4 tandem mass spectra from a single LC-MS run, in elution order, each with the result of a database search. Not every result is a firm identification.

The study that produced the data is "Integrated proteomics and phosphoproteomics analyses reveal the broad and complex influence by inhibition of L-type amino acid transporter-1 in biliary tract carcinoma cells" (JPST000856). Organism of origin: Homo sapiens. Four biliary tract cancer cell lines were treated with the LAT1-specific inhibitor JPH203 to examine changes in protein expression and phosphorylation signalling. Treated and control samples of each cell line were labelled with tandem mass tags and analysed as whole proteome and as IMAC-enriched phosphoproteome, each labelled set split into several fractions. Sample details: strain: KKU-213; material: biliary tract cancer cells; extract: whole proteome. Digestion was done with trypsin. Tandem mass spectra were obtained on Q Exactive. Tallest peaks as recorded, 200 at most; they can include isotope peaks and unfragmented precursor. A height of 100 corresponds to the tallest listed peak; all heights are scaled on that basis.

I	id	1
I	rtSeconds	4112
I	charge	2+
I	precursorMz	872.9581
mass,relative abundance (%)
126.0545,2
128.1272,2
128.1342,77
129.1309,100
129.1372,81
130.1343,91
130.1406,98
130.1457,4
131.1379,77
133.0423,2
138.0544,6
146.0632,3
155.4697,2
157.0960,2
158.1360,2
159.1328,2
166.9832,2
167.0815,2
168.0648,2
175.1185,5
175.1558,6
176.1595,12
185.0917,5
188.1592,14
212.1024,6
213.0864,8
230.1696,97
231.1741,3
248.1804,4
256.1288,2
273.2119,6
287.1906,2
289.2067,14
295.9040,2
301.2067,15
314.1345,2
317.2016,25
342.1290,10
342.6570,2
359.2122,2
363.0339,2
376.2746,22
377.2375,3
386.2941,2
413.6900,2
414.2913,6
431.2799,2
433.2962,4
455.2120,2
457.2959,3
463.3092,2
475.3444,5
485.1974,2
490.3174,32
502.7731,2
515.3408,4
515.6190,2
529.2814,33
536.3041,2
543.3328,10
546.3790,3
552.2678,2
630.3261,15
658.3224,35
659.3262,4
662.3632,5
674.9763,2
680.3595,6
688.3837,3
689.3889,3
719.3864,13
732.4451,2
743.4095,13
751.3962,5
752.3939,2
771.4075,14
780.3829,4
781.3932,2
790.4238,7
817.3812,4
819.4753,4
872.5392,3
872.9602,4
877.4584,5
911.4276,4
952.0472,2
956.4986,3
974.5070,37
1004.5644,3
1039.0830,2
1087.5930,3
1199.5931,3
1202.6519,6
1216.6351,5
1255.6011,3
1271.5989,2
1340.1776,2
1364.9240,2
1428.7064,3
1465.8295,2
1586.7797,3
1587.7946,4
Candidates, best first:
* (tmt)-SPDELPSAGGDGGK(tmt) | very high
PTMs: a TMT 6/10/11-plex tag on the N-terminus and a TMT 6/10/11-plex tag on K14; Elemental formula: C68[13C]8H123N17[15N]2O27; Matched intensity: 81%; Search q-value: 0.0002; Precursor neutral mass: 1743.902 Da; Stretches of unproven order: P2-D3, G10-D11
Explained peaks: 128.1272 -> reporter; 128.1342 -> reporter; 129.1309 -> reporter; 129.1372 -> reporter; 130.1343 -> reporter; 130.1406 -> reporter; 130.1457 -> reporter; 131.1379 -> reporter; 157.0960 -> internal PS-CO; 167.0815 -> internal PS-H2O; 185.0917 -> internal PS; 213.0864 -> internal PD; 230.1696 -> cleaved tag; 231.1741 -> cleaved tag iso1; 256.1288 -> internal PSA; 289.2067 -> a1; 317.2016 -> b1; 342.1290 -> internal PDE; 376.2746 -> y1; 433.2962 -> y2; 455.2120 -> internal PDEL; 485.1974 -> internal PSAGGD; 490.3174 -> y3; 529.2814 -> b3; 552.2678 -> internal PDELP; 630.3261 -> a4; 658.3224 -> b4; 659.3262 -> b4 iso1; 662.3632 -> y5; 719.3864 -> y6; 743.4095 -> a5; 771.4075 -> b5; 790.4238 -> y7; 872.9602 -> precursor++; 877.4584 -> y8; 956.4986 -> y9-H2O; 974.5070 -> y9; 1087.5930 -> y10; 1216.6351 -> y11; 1255.6011 -> b11; 1428.7064 -> y13

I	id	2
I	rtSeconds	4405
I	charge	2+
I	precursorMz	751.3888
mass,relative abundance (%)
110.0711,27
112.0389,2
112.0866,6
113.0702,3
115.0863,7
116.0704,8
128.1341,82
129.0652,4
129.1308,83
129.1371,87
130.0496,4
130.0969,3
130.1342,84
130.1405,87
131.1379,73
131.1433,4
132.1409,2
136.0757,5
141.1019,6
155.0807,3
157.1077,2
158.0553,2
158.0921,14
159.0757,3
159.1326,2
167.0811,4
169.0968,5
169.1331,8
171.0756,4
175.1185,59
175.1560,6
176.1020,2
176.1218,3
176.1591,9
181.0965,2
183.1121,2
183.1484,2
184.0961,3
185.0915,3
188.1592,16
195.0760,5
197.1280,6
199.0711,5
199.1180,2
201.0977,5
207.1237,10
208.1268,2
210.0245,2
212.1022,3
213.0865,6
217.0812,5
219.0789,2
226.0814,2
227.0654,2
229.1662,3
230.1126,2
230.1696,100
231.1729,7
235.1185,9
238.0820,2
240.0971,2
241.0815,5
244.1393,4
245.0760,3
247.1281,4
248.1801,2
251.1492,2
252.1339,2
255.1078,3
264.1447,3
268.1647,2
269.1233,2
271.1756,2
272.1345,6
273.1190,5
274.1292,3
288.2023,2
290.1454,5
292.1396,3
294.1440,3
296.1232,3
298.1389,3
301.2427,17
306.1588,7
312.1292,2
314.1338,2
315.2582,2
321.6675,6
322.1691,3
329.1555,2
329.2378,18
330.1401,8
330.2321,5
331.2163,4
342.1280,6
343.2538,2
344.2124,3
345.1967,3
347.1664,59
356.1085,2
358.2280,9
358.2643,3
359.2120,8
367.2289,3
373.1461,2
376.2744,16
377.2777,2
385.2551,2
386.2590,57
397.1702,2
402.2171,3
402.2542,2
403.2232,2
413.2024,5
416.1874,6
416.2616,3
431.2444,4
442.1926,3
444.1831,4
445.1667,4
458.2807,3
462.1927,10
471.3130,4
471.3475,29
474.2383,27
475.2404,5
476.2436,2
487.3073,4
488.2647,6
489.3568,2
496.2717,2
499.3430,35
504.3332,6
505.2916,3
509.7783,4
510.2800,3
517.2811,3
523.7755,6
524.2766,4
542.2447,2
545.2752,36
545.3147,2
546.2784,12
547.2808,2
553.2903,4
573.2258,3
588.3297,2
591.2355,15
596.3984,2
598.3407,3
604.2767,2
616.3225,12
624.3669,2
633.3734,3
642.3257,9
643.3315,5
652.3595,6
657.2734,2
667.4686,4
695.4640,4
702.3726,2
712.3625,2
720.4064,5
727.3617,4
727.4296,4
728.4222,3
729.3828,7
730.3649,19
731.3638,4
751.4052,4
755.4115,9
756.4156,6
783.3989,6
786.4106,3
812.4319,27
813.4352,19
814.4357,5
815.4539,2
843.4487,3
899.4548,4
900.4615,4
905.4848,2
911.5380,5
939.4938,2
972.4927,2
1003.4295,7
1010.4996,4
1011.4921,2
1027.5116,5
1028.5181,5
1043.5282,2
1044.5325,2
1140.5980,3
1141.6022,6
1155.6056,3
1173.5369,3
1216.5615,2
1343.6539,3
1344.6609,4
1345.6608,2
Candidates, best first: unidentified
Precursor neutral mass: 1500.763 Da
Part of the spectrum fits: (tmt)-NSGQNLEEDMGQSEQK(tmt), 3+, precursor 751.37. Ions: 376.2744 -> y1; 431.2444 -> b2; 488.2647 -> b3; 504.3332 -> y2; 616.3225 -> b4; 633.3734 -> y3; 720.4064 -> y4; 730.3649 -> b5; 843.4487 -> b6; 905.4848 -> y6; 972.4927 -> b7; 1216.5615 -> b9

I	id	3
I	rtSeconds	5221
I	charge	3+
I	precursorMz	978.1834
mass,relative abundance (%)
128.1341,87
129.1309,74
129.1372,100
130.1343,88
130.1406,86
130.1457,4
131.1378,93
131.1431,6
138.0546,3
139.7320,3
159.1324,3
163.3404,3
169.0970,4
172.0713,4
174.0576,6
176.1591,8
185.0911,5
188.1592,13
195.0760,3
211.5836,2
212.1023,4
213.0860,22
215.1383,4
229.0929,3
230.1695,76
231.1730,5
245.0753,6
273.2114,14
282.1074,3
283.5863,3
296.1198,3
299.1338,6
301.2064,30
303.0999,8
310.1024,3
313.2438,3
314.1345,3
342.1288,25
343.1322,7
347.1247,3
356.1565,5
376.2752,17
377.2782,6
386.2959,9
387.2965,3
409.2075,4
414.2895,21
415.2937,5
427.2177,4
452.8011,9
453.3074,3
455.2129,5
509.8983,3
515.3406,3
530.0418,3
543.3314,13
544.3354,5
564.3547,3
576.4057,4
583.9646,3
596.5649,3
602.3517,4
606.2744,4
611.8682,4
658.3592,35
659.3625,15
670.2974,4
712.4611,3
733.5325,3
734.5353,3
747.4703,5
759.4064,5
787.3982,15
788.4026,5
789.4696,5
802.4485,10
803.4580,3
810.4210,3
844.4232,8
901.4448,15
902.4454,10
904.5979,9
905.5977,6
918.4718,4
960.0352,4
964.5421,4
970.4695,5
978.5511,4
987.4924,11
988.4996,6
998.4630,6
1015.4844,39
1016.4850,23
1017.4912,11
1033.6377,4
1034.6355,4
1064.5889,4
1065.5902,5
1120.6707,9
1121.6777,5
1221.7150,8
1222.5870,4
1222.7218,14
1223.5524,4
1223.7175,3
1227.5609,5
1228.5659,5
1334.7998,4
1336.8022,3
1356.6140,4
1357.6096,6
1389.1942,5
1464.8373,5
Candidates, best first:
* (tmt)-AIEDEGGNPDEIEITSEGNK(tmt)K(tmt) | very high
PTMs: a TMT 6/10/11-plex tag on the N-terminus, a TMT 6/10/11-plex tag on K20 and a TMT 6/10/11-plex tag on K21; Elemental formula: C116[13C]12H209N28[15N]3O46; Matched intensity: 83%; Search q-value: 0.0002; Precursor neutral mass: 2931.528 Da; Stretches of unproven order: P9-D10, I12-E13, G18-N19
Explained peaks: 128.1341 -> reporter; 129.1309 -> reporter; 129.1372 -> reporter; 130.1343 -> reporter; 130.1406 -> reporter; 130.1457 -> reporter; 131.1378 -> reporter; 131.1431 -> reporter; 172.0713 -> internal GN; 185.0911 -> internal PD-CO; 212.1023 -> internal NP; 213.0860 -> internal PD; 215.1383 -> internal IT; 229.0929 -> internal GGN; 230.1695 -> cleaved tag; 231.1730 -> cleaved tag iso1; 245.0753 -> internal ED; 273.2114 -> a1; 301.2064 -> b1; 342.1288 -> internal PDE; 343.1322 -> internal PDE iso1; 376.2752 -> y1; 377.2782 -> y1 iso1; 386.2959 -> a2; 387.2965 -> a2 iso1; 414.2895 -> b2; 415.2937 -> b2 iso1; 452.8011 -> y4++; 455.2129 -> internal PDEI; 515.3406 -> a3; 543.3314 -> b3; 544.3354 -> b3 iso1; 602.3517 -> y7-H2O++; 658.3592 -> b4; 659.3625 -> b4 iso1; 733.5325 -> y2; 734.5353 -> y2 iso1; 759.4064 -> a5; 787.3982 -> b5; 788.4026 -> b5 iso1; 844.4232 -> b6; 901.4448 -> b7; 902.4454 -> b7 iso1; 904.5979 -> y4; 905.5977 -> y4 iso1; 987.4924 -> a8; 988.4996 -> a8 iso1; 998.4630 -> b8-NH3; 1015.4844 -> b8; 1016.4850 -> b8 iso1; 1017.4912 -> b8 iso2; 1033.6377 -> y5; 1034.6355 -> y5 iso1; 1120.6707 -> y6; 1121.6777 -> y6 iso1; 1221.7150 -> y7; 1227.5609 -> b10; 1228.5659 -> b10 iso1; 1334.7998 -> y8; 1356.6140 -> b11; 1357.6096 -> b11 iso1

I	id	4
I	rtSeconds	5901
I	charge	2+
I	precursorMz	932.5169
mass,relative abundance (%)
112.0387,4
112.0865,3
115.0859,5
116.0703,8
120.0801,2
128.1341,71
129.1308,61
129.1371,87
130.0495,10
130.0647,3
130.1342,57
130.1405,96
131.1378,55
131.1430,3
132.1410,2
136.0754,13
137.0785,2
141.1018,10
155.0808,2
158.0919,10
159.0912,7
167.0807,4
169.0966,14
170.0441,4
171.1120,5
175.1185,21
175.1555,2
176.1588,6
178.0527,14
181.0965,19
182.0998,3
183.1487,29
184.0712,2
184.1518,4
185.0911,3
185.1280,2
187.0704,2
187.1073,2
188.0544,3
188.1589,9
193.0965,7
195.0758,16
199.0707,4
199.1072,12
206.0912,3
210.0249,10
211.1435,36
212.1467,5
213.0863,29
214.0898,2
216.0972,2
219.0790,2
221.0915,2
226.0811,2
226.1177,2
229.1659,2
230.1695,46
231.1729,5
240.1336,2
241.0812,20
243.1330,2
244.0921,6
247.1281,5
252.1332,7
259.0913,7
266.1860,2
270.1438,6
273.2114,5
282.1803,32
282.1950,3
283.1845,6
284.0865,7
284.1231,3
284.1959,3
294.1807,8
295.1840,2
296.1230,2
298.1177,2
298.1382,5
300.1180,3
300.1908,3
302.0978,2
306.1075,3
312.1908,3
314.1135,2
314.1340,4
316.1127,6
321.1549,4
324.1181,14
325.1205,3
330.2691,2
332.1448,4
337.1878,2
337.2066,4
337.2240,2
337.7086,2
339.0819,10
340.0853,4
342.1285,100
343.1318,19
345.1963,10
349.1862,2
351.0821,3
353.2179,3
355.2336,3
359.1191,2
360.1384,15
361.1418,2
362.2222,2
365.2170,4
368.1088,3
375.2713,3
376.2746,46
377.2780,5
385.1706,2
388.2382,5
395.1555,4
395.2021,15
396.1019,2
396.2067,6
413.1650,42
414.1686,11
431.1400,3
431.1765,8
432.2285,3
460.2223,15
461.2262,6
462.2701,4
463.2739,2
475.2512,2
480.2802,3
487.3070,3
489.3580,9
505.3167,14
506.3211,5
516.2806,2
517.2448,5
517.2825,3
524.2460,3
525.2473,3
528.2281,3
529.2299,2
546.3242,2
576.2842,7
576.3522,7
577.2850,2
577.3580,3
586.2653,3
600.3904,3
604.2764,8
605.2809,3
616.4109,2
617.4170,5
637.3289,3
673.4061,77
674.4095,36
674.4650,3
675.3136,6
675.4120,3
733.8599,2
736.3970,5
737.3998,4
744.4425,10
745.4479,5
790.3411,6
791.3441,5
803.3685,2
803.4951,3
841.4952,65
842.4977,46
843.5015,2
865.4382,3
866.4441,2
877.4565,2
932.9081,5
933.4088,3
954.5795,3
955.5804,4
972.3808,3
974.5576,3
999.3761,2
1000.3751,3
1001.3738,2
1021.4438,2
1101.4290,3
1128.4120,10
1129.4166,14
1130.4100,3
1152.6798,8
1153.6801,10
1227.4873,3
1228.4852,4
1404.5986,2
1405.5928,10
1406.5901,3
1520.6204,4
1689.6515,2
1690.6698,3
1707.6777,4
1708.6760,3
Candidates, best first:
* (ac)-SETAPLAPTIPAPAEK(tmt) | very high
PTMs: acetylation on the N-terminus and a TMT 6/10/11-plex tag on K16; Elemental formula: C81[13C]4H139N18[15N]O27; Matched intensity: 60%; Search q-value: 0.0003; Precursor neutral mass: 1863.019 Da; Stretches of unproven order: S1-E2, L6-A7, P8-T9
Explained peaks: 128.1341 -> reporter; 129.1308 -> reporter; 129.1371 -> reporter; 130.1342 -> reporter; 130.1405 -> reporter; 131.1378 -> reporter; 131.1430 -> reporter; 132.1410 -> reporter iso1; 230.1695 -> cleaved tag; 231.1729 -> cleaved tag iso1; 240.1336 -> internal APA; 241.0812 -> b2-H2O; 252.1332 -> internal TAP-H2O; 259.0913 -> b2; 270.1438 -> internal TAP; 282.1803 -> internal APL; 283.1845 -> internal APL iso1; 294.1807 -> internal PTI-H2O; 295.1840 -> internal PTI-H2O iso1; 298.1382 -> internal PAE; 312.1908 -> internal PTI; 332.1448 -> a3; 337.1878 -> internal PAPA; 342.1285 -> b3-H2O; 343.1318 -> b3-H2O iso1; 353.2179 -> internal APLA; 360.1384 -> b3; 361.1418 -> b3 iso1; 376.2746 -> y1; 377.2780 -> y1 iso1; 413.1650 -> b4-H2O; 414.1686 -> b4-H2O iso1; 431.1765 -> b4; 480.2802 -> internal PLAPT; 487.3070 -> y2-H2O; 505.3167 -> y2; 506.3211 -> y2 iso1; 528.2281 -> b5; 576.3522 -> y3; 577.3580 -> y3 iso1; 673.4061 -> y4; 674.4095 -> y4 iso1; 675.4120 -> y4 iso2; 744.4425 -> y5; 745.4479 -> y5 iso1; 841.4952 -> y6; 842.4977 -> y6 iso1; 843.5015 -> y6 iso2; 954.5795 -> y7; 1152.6798 -> y9; 1153.6801 -> y9 iso1